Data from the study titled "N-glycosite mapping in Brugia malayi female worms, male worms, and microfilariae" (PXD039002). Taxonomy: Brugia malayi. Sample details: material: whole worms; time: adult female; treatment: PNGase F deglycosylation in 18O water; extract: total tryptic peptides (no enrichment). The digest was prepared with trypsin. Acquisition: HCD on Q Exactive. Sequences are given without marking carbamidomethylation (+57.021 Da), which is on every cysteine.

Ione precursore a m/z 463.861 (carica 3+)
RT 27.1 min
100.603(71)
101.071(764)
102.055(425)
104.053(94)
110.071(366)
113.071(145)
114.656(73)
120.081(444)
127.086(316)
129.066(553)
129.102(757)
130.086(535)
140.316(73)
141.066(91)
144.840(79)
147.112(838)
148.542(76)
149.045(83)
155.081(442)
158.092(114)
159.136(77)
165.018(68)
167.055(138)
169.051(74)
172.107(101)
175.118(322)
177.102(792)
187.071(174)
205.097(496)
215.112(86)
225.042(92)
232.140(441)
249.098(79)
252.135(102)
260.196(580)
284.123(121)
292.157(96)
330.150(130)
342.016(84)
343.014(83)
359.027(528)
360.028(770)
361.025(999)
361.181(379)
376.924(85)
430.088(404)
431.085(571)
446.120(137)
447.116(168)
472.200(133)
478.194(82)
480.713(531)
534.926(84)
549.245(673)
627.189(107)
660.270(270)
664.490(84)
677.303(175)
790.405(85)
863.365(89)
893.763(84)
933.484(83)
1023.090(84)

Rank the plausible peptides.
GADGEPGEQGMEGR
ID confidence: very high, 99%

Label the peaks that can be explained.
y1 (175.118), y2 (232.140), y3 (361.181), y5 (549.245), y6 (677.303), y8 (863.365), y9^2 (480.713), b2 (129.066), y1-NH3 (158.092), y2-NH3 (215.112), y6-NH3 (660.270), y6-H2O^2 (330.150), y9-NH3^2 (472.200), a2 (101.071), internal GEP (284.123), imm(E) (102.055), imm(M) (104.053)

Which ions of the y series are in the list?
y1, y2, y3, y5, y6, y8 and y9.

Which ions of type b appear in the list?
b2.

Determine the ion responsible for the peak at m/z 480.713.
For m/z 480.713, the assignment is y9^2: the last 9 residues (PGEQGMEGR), charge 2+.